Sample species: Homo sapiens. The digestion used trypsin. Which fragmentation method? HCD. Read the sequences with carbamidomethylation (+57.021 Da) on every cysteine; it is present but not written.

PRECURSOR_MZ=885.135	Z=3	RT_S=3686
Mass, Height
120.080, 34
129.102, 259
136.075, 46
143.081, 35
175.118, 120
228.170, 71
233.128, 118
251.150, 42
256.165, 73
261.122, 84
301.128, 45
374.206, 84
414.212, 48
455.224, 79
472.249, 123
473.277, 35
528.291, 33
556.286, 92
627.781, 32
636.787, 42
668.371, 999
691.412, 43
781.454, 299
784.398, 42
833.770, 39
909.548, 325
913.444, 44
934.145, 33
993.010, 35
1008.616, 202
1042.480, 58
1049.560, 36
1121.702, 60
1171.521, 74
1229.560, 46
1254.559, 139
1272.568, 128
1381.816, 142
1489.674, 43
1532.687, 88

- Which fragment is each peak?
  175.118,y(1)
472.249,y(4)
668.371,y(6)
781.454,y(7)
909.548,y(8)
1008.616,y(9)
1121.702,y(10)
1381.816,y(12)
691.412,y(12)++
993.010,y(17)++
1049.560,y(18)++
143.081,b(1)
256.165,b(2)
556.286,b(4)
784.398,b(6)
913.444,b(7)
1042.480,b(8)
1171.521,b(9)
1272.568,b(10)
636.787,b(10)++
1532.687,b(12)
455.224,y(4)-NH3
1254.559,b(10)-H2O
627.781,b(10)-H2O++
228.170,a(2)
528.291,a(4)
233.128,int PY-CO
251.150,int HL
261.122,int PY
301.128,int YH
374.206,int PYL
414.212,int IYH
473.277,int PYLV
136.075,immonium Y

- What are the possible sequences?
  (carb)-VIYHLDEEETPYLVKIPVPAER
ID confidence: 99%
Alternative assignments: none in contention

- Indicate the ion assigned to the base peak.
  The m/z 668.371 peak is y(6), meaning the last 6 residues (PVPAER), charge 1+.

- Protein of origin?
  Segment polarity protein dishevelled homolog DVL-2 (DVL2, O14641), residues 16 to 37.